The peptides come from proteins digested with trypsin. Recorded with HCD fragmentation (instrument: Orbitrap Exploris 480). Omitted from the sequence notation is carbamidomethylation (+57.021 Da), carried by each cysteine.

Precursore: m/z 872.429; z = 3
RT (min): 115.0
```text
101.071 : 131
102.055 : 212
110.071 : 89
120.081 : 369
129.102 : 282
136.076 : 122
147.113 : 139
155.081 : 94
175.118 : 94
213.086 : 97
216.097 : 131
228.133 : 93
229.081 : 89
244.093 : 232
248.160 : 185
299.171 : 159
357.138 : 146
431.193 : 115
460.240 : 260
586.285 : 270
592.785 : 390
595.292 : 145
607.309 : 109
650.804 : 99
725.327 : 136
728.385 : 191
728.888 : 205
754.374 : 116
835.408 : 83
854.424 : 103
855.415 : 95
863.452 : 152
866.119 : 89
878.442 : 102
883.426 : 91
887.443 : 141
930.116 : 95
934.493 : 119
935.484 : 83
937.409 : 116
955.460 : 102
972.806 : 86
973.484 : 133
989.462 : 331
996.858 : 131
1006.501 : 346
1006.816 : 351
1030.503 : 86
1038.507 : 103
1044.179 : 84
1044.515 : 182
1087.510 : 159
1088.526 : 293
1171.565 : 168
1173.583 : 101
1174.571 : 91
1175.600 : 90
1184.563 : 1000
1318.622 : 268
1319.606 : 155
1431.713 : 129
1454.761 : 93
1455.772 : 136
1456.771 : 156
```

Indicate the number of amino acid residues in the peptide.
Peptide length = 24 residues.

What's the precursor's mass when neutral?
Neutral mass = 3 × (m/z − 1.00728) = 2614.265 Da.

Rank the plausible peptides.
YPIGVASEGDVTELPGFEFFPDTK
Confidence: strong, 90%

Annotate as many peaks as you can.
y1 = 147.11 | y2 = 248.16 | y4 = 460.24 | y5 = 607.31 | y6 = 754.37 | y7 = 883.43 | y9 = 1087.51 | y10 = 1184.56 | y10²⁺ = 592.79 | b10 = 989.46 | b11 = 1088.53 | b13 = 1318.62 | b14 = 1431.71 | y1-H2O = 129.10 | b12-H2O = 1171.57 | internal-PG = 155.08 | internal-PD = 213.09 | internal-GVA = 228.13 | internal-PGFE = 431.19 | internal-PGFEFF = 725.33 | E immonium = 102.06 | F immonium = 120.08 | Y immonium = 136.08

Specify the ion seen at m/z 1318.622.
That's b13 at m/z 1318.622, in other words the first 13 residues (YPIGVASEGDVTE), charge 1+.